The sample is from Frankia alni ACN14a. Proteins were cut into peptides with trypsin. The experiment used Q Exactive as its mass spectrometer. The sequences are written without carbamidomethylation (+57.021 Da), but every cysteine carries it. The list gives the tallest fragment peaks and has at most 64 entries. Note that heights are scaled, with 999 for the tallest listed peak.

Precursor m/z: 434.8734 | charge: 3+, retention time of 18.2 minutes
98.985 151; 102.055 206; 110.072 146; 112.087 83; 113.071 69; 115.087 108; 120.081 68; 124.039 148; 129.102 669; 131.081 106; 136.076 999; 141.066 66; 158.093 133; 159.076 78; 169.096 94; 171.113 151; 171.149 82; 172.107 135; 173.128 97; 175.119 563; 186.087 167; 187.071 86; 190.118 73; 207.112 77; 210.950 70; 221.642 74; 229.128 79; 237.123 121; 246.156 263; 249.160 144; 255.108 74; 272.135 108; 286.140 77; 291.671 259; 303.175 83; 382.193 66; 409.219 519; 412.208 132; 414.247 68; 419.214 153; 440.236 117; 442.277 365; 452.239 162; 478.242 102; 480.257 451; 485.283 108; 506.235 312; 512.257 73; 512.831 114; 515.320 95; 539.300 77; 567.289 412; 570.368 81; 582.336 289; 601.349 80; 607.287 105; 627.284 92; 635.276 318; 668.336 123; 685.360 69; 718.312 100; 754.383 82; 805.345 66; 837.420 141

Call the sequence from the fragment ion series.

At charge 3+, a precursor m/z of 434.8734 gives a neutral mass of 1301.598 Da.

y ladder (C-terminus first), start = water + proton (19.018):
y1 175.119: +156.101 = R
y2 246.156: +71.037 = A
y3 409.219: +163.063 = Y
y4 480.257: +71.038 = A
y5 567.289: +87.032 = S
y6 668.336: +101.047 = T
Whole peptide (MH+) minus the last y ion: 634.27 = a stretch of undetermined residues

Series: b; read from: N-terminus; start: a proton (1.007):
b2 272.135: +271.128 = tentatively D + R, order unknown
b4 506.235: +234.100 = tentatively A + Y, or F + S, or H + P, order unknown
b5 635.276: +129.041 = E

What the steps support is [271.128 Da][234.100 Da]ETSAYAR; they leave the rest open.

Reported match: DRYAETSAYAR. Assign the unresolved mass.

Gap 271.128 -> DR (271.128)
Gap 234.100 -> YA (234.100)
The whole peptide comes to 1301.600 Da, against 1301.598 measured.

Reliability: 0.99
Labelled peaks:
136.076 → immonium Y
175.119 → y1
409.219 → y3
480.257 → y4
567.289 → y5
635.276 → b5
506.235 → b4
246.156 → y2
102.055 → immonium E
158.093 → y1-NH3
668.336 → y6
272.135 → b2
131.081 → int SA-CO
607.287 → a5
478.242 → a4
718.312 → b6-H2O
112.087 → immonium R-NH3
229.128 → y2-NH3
159.076 → int SA
255.108 → b2-NH3
805.345 → b7-H2O
141.066 → int SA-H2O